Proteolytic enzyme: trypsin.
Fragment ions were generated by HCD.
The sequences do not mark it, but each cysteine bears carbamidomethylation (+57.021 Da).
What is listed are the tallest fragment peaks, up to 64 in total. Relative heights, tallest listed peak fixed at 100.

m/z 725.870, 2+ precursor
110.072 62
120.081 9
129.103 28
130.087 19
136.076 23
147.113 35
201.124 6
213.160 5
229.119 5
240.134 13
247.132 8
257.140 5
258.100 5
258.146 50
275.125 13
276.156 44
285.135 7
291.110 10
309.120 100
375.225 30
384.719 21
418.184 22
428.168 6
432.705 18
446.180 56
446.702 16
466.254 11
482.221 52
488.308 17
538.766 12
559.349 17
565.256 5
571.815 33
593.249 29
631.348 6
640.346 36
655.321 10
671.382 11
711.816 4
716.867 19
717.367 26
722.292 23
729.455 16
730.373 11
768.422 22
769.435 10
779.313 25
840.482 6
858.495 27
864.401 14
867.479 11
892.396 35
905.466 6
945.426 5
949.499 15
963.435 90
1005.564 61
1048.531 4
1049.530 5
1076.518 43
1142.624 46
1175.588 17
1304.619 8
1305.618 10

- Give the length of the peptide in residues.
  Length: 12 residues.

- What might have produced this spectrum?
  [Acetyl]-EHHFEGIALVEK (prob. 0.99)

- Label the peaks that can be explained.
  - imm(H), 110.07
- imm(F), 120.08
- y1-H2O, 129.10
- y1-NH3, 130.09
- y1, 147.11
- int. VE-CO, 201.12
- int. LV, 213.16
- int. VE, 229.12
- int. HH-CO, 247.13
- int. HF-CO, 257.14
- y2-H2O, 258.15
- int. HH, 275.13
- y2, 276.16
- int. HF, 285.14
- b2-H2O, 291.11
- b2, 309.12
- y3, 375.23
- a3, 418.18
- b3-H2O, 428.17
- b3, 446.18
- b7^2, 446.70
- b8^2, 482.22
- y4, 488.31
- b9^2, 538.77
- y5, 559.35
- a4, 565.26
- y10^2, 571.82
- b4, 593.25
- y11^2, 640.35
- precursor-H2O^2, 716.87
- precursor-H2O^2 isotope, 717.37
- b5, 722.29
- y7, 729.46
- b6, 779.31
- y8-H2O, 840.48
- y8, 858.50
- a7, 864.40
- b7, 892.40
- b8-H2O, 945.43
- b8, 963.44
- y9, 1005.56
- a9, 1048.53
- a9 isotope, 1049.53
- b9, 1076.52
- y10, 1142.62
- b10, 1175.59